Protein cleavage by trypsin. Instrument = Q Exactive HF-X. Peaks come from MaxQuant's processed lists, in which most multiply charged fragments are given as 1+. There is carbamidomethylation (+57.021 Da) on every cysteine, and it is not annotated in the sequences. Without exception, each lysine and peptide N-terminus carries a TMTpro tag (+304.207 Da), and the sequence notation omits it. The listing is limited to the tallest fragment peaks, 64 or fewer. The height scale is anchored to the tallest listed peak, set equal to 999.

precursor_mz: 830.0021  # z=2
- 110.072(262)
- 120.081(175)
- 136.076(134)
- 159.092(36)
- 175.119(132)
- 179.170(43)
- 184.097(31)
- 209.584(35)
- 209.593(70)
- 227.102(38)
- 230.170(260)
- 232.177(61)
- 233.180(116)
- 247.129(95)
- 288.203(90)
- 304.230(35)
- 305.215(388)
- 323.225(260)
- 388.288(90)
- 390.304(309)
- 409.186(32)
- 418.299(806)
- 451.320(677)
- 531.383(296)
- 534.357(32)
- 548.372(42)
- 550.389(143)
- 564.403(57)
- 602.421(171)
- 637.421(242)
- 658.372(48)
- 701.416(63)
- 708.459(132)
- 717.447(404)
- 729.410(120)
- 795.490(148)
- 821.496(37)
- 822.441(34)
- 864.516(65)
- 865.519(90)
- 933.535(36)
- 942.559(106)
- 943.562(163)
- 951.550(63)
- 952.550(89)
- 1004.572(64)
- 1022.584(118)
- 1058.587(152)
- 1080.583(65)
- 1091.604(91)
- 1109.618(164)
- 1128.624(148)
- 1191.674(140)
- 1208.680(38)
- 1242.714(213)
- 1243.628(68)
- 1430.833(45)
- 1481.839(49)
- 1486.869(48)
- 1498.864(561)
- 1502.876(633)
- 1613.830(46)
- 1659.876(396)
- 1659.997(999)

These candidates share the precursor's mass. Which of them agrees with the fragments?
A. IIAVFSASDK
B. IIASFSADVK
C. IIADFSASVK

C = IIADFSASVK. Looking at matched b and y ions, we get 6 for A, 8 for B and 16 for C.

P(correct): 0.99
Ions assigned: Imm-F (120.08); intact tag (305.22); a1 (390.30); b1 (418.30); y1 (451.32); b2 (531.38); y2 (550.39); b3 (602.42); y3 (637.42); y4 (708.46); b4 (717.45); y5 (795.49); precursor-NH3²⁺ (821.50); b5 (864.52); b6-H2O (933.54); y6 (942.56); b6 (951.55); b7-H2O (1004.57); b7 (1022.58); b8-H2O (1091.60); b8 (1109.62); y8 (1128.62); b9 (1208.68)